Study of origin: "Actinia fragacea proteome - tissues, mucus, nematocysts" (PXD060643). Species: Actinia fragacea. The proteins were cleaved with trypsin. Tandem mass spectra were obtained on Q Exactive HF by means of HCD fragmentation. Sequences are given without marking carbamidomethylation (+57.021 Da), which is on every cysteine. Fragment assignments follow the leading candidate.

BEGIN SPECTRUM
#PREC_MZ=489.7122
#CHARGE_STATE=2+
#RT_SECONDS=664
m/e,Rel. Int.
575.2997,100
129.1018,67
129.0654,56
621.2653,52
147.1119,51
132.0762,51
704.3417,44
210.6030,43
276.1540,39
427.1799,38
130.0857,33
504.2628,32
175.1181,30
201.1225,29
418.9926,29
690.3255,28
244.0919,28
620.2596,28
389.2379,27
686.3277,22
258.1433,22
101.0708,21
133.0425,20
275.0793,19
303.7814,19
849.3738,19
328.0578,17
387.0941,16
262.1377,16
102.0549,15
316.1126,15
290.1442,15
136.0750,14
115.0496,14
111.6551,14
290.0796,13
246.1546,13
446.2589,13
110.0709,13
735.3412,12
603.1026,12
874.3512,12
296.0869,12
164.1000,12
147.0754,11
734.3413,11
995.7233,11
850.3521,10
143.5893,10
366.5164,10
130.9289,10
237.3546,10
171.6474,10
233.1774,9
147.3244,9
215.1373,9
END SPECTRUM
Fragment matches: 147.1119 is y1 +K | 276.1540 is y2 +E | 389.2379 is y3 +I | 446.2589 is y4 +G | 575.2997 is y5 +E | 244.0919 is b2 +NE | 129.1018 is y1-H2O | 130.0857 is y1-NH3 | 258.1433 is y2-H2O | 387.0941 is b3-NH3 | 102.0549 is immonium E | 133.0425 is immonium C(cam)
Proposed peptide: NECEGIEK
Assignment confidence: confident
Precursor mass error: -2.6 ppm; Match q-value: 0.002; Observed mass: 977.410 Da; Termini: one end was not made by the enzyme; Order taken from the database: N1-E2